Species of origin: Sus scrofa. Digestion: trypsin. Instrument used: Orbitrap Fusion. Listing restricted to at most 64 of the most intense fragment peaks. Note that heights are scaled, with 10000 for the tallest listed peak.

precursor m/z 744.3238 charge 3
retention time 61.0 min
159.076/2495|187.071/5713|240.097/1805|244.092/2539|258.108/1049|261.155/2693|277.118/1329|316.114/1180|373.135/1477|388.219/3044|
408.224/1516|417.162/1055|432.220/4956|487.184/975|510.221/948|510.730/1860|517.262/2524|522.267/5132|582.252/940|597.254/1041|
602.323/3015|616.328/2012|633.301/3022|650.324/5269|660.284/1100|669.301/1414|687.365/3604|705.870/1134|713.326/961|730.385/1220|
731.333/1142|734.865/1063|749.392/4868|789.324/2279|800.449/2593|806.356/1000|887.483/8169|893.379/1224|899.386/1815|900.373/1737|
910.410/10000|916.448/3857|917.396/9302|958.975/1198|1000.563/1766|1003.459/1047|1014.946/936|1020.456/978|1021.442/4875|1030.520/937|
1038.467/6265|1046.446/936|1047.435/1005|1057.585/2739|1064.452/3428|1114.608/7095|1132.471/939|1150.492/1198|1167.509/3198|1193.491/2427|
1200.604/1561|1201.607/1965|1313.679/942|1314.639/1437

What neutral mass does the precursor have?
First m/z − 1.00728, then × 3: 2229.950 Da.

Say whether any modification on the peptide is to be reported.
Yes. Present: carboxymethylation on C12.

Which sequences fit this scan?
- ADETKDEQFEQC[Carboxymethyl]VQNFNK: 99%

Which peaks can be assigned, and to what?
159.076 -> a2 | 187.071 -> b2 | 240.097 -> int. EQ-H2O | 258.108 -> int. EQ | 261.155 -> y2 | 277.118 -> int. FE | 316.114 -> b3 | 373.135 -> int. DEQ | 408.224 -> y3 | 417.162 -> b4 | 522.267 -> y4 | 597.254 -> b10++ | 633.301 -> y5-NH3 | 650.324 -> y5 | 660.284 -> b6 | 749.392 -> y6 | 789.324 -> b7 | 893.379 -> y7-NH3 | 910.410 -> y7 | 1021.442 -> y8-NH3 | 1038.467 -> y8 | 1046.446 -> b9-H2O | 1047.435 -> b9-NH3 | 1064.452 -> b9 | 1150.492 -> y9-NH3 | 1167.509 -> y9 | 1193.491 -> b10